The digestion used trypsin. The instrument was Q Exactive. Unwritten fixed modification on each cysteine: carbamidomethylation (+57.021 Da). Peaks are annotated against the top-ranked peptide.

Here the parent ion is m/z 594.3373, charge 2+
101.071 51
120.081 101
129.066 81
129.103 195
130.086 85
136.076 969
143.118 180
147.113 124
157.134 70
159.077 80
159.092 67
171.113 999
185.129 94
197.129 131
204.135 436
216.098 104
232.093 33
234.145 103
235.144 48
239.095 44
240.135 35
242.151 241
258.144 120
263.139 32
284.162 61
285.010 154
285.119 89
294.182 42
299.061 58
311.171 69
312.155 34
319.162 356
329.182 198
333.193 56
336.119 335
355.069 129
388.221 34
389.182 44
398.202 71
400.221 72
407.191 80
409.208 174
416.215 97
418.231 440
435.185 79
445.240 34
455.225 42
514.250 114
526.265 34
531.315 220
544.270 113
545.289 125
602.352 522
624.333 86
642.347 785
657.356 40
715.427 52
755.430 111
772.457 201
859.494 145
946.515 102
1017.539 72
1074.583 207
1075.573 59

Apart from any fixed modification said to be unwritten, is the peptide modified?
Yes, namely deamidation on N11.

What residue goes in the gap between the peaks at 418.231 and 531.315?
The gap equals 113.084 and corresponds to leucine or isoleucine (L/I), which has a residue mass of 113.084.

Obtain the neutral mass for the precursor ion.
Subtract 1.00728 from the m/z and multiply the result by 2: 1186.660 Da.

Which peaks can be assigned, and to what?
- b2, 171.11
- y6, 602.35
- y4, 418.23
- y2, 204.14
- y3, 319.16
- b3, 242.15
- y5, 531.32
- y12, 1074.58
- y8, 772.46
- b4, 329.18
- y1-18, 129.10
- a2, 143.12
- y9, 859.49
- y1, 147.11
- internal-SGI, 258.14
- y8-17, 755.43
- internal-GAS, 216.10
- y10, 946.52
- b5, 416.22
- internal-IA, 185.13
- y1-17, 130.09
- internal-GA, 129.07
- internal-AS, 159.08
- y4-18, 400.22
- b5-18, 398.20
- internal-IA-28, 157.13
- b4-18, 311.17
- internal-GA-28, 101.07
- b6-18, 455.23
- b8, 657.36
- internal-SGI-18, 240.14
- a5, 388.22
- internal-SSG, 232.09

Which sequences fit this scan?
IGASSGIAIVN[Deamidated]GK
Confidence in the match: firm, 99%
Lower-ranked matches: none close

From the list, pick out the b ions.
b2, b3, b4, b5 and b8.